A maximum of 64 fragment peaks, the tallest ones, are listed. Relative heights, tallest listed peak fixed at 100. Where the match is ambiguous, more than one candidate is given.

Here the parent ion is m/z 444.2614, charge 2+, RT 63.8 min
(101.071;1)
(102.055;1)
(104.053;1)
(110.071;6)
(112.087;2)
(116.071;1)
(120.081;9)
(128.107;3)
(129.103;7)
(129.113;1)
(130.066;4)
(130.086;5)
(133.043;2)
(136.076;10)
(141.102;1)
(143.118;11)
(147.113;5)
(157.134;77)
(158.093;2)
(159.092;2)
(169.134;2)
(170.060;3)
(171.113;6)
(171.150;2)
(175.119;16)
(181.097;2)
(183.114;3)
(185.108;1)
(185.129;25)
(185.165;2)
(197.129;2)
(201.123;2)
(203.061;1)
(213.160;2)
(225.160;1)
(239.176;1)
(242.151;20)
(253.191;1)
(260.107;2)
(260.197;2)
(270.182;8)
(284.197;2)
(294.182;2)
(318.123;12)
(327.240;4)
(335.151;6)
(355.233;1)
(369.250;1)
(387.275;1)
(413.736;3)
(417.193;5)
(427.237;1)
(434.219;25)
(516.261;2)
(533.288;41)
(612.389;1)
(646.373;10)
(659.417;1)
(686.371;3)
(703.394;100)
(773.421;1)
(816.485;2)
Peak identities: y1 (175.119), y2 (335.151), y3 (434.219), y4 (533.288), y5 (646.373), y6 (703.394), y7 (816.485), b2 (185.129), b3 (242.151), b4 (355.233), y1-NH3 (158.093), y2-NH3 (318.123), y3-NH3 (417.193), y4-NH3 (516.261), y6-NH3 (686.371), a2 (157.134), a4 (327.240), internal LG-CO (143.118), internal LG (171.113), internal LV-CO (185.165), internal LV (213.160), internal VC(+57.02) (260.107), internal GLV (270.182), internal LGL (284.197), internal GLVV (369.250), imm. R-NH3 (112.087), imm. R (129.113), imm. C(cam) (133.043)
What it could be:
  ALGLVVC(+57.02)R | 0.99
Mods: carbamidomethylation on C7
Elemental formula: C38H70N12O10S
Backbone bonds with an ion: 7 of 7
Protein match: U6 snRNA-associated Sm-like protein LSm7 (692825, Q2F679)
Location: 86-93
Organism: Bombyx mori
Order not fixed by the main ion series: none

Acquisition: The sample was obtained from Bombyx mori. Conditions of this sample: material: whole animal; time: pupa, day 3 post-pupation; stage: pupa. Protease used: trypsin. Data were collected with HCD fragmentation on Orbitrap Exploris 480.